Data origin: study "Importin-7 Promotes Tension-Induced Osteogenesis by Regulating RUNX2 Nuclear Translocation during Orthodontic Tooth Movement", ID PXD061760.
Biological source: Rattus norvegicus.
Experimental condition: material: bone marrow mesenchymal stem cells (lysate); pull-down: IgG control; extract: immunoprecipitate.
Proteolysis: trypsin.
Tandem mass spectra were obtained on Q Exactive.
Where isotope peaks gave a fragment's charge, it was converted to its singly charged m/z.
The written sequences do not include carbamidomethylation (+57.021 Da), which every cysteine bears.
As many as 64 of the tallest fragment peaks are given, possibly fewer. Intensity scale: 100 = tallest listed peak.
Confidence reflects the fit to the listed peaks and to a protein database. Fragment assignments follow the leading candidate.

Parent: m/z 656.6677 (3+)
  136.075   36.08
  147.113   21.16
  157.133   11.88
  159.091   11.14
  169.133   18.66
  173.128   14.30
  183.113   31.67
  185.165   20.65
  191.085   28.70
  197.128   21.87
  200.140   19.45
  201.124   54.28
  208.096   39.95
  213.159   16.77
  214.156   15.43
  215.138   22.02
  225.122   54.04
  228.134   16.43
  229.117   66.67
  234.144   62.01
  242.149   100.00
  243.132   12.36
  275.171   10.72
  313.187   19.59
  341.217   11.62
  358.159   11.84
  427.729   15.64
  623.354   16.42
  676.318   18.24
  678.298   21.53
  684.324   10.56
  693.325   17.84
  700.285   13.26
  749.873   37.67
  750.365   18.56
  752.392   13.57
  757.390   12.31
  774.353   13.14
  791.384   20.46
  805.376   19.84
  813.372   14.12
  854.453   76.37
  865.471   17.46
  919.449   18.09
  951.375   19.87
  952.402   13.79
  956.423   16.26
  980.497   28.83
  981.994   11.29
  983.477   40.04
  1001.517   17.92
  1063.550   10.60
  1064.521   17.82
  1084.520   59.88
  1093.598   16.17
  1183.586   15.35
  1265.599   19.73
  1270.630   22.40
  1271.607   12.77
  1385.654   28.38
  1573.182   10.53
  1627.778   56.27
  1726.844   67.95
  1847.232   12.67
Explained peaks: y1 at 147.11 | internal VT-CO at 173.13 | internal VT-H2O at 183.11 | internal QV-CO at 200.14 | internal VT at 201.12 | a2 at 214.16 | internal EL-CO at 215.14 | b2-NH3 at 225.12 | internal QV at 228.13 | internal VE at 229.12 | y2 at 234.14 | b2 at 242.15 | internal EL at 243.13 | b3 at 341.22 | internal ELD at 358.16 | y13-H2O++ at 684.32 | y13++ at 693.33 | y6 at 700.29 | y14++ at 749.87 | y15-H2O++ at 805.38 | y7 at 813.37 | y17-NH3++ at 919.45 | y9 at 983.48 | y10 at 1084.52 | y11 at 1183.59 | y12 at 1270.63 | y13 at 1385.65 | y15 at 1627.78 | y16 at 1726.84
Interpretation: LQVELDSVTGLLNQSDSK with a sodium ion in place of a proton (+21.982 Da) (unlocalised) (90%)
Protein: Myosin-9 (Myh9, Q62812)
Protein positions: 1278-1295
Protein's organism: Rattus norvegicus